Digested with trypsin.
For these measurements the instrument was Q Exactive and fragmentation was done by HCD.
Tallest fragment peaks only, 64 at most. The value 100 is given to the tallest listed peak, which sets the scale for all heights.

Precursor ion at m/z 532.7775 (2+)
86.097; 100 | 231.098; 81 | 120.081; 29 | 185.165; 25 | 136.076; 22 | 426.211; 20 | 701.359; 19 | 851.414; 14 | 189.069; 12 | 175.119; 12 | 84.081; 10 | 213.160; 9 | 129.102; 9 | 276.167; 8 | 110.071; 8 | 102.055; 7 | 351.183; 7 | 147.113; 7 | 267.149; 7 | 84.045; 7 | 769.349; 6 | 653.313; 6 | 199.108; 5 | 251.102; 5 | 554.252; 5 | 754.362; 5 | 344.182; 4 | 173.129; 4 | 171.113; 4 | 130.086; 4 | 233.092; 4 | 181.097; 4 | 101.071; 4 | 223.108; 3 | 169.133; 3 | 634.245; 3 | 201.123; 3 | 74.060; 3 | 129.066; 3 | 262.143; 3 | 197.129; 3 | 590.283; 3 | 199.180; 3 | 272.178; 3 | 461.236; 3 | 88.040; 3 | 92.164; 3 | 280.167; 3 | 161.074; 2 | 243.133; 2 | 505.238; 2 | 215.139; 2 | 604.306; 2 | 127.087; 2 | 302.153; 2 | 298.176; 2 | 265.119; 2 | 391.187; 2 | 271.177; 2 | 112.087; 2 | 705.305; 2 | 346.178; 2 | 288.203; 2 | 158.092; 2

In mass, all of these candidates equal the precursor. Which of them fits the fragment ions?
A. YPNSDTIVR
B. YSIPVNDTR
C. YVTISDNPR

B; YSIPVNDTR. The number of matched b and y ions is 1 for A, 8 for B and 3 for C.

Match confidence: 99%
Fragment ions: 86.10: imm(L/I), 136.08: imm(Y), 701.36: y6, 175.12: y1, 276.17: y2, 351.18: y6^2, 251.10: b2, 233.09: b2-H2O, 223.11: a2, 74.06: imm(T), 461.24: b4, 88.04: imm(D), 280.17: int SIP-H2O, 505.24: y4, 604.31: y5, 298.18: int SIP, 112.09: imm(R-NH3), 346.18: b3-H2O, 158.09: y1-NH3